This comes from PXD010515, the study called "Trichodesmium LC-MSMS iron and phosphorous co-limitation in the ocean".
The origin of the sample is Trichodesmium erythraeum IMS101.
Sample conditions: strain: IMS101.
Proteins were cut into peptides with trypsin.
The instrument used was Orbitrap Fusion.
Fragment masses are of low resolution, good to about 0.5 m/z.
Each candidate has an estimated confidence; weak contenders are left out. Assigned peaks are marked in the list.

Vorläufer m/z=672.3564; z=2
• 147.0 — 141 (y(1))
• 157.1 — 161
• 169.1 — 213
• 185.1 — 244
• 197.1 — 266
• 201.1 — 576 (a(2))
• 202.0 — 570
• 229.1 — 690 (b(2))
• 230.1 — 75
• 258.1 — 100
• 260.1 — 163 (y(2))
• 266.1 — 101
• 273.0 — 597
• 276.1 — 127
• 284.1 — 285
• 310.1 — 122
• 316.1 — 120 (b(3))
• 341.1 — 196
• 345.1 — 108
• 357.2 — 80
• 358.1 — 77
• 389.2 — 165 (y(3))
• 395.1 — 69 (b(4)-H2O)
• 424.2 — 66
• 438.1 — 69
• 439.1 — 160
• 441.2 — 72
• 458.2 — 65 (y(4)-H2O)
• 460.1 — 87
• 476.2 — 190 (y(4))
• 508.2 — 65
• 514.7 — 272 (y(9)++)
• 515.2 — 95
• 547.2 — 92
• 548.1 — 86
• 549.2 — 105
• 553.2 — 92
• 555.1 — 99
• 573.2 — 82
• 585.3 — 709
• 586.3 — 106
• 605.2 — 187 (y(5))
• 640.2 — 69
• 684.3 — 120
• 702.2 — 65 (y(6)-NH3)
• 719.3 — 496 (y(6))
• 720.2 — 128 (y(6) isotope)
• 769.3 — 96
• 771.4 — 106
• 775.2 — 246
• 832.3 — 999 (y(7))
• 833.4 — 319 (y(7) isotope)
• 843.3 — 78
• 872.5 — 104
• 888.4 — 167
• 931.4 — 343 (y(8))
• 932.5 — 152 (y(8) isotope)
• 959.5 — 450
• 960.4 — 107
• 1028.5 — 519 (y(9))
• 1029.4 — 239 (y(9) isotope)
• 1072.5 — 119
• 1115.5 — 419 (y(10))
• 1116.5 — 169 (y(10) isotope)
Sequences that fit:
1. VESPVLNESELK (99%)
PTMs: none
Calculated monoisotopic mass: 1342.6980 Da
Explained intensity: 48%
Source protein: glutamate synthase (ferredoxin) (Tery_0466, Q119A1)
Position in protein: 565-576
Species: Trichodesmium erythraeum
Neutral mass: 1342.698 Da
Residues the ladder does not order: V1-E2